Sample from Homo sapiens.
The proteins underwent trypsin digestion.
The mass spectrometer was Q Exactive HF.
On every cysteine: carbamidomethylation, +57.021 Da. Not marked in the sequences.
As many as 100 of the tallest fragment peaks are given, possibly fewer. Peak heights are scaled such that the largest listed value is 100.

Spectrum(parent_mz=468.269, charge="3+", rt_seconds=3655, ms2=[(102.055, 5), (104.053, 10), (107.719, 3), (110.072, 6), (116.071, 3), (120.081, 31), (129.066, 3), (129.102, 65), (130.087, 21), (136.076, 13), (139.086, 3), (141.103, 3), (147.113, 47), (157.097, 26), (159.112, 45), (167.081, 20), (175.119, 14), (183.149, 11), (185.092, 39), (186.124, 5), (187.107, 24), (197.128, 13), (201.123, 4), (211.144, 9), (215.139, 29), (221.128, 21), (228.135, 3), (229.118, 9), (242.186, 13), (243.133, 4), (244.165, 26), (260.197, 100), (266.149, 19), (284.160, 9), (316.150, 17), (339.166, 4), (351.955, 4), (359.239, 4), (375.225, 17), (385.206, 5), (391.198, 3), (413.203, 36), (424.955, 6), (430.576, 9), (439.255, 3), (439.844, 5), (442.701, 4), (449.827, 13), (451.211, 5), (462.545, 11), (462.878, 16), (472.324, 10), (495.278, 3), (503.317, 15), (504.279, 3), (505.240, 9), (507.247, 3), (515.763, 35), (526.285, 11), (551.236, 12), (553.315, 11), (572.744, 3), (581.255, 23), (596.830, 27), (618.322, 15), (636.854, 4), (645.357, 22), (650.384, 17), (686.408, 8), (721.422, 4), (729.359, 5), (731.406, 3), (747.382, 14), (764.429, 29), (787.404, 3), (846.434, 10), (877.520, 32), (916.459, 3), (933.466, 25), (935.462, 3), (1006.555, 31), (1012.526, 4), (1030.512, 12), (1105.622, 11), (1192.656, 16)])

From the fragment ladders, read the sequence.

With a charge of 3+, the precursor at m/z 468.269 amounts to 1401.785 Da as a neutral molecule.

y ladder (C-terminus first), start = water + proton (19.018):
y1 147.113: +128.095 = K
y2 260.197: +113.084 = L/I
y3 375.225: +115.028 = D
y4 503.317: +128.092 = K
y5 650.384: +147.067 = F
y6 764.429: +114.045 = N
y7 877.520: +113.091 = L/I
y8 1006.555: +129.035 = maybe E
y9 1105.622: +99.067 = V
y10 1192.656: +87.034 = S
Subtract the last y ion from the whole peptide (MH+): 210.14 = perhaps L/I + P (order unknown)

b fragments, read from the N-terminus, starting with one proton (1.007):
b2 211.144: +210.137 = perhaps L/I + P (order unknown)
b 526.285: +315.141 = perhaps E + W (order unknown)

Reading, N- to C-terminus: [210.137]SV[129.035]LNFKDLK (unresolved stretches are given as masses). Any L could be I.

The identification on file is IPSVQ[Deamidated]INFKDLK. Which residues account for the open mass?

- IP: calculated 210.137, observed 210.137
- Q[Deamidated]: calculated 129.043, observed 129.035
Calculated mass 1401.787 Da; observed 1401.785 Da.

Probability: 99%
Fragment matches:
y2	260.197
y1-18	129.102
y1	147.113
int(PSVQ[Deamidated])	413.203
y7	877.520
y8	1006.555
imm F	120.081
y6	764.429
y10(2+)	596.830
y11(2+)	645.357
y1-17	130.087
int(PSV-18)	266.149
int(SVQ[Deamidated])	316.150
y3	375.225
y5	650.384
y10	1192.656
y4	503.317
y2-18	242.186
b5	526.285
y9(2+)	553.315
a2	183.149
y9	1105.622
int(NFKD)	505.240
b2	211.144
y11(3+)	430.576
int(PSV)	284.160
y7(2+)	439.255
int(FKD)	391.198
int(FKDL)	504.279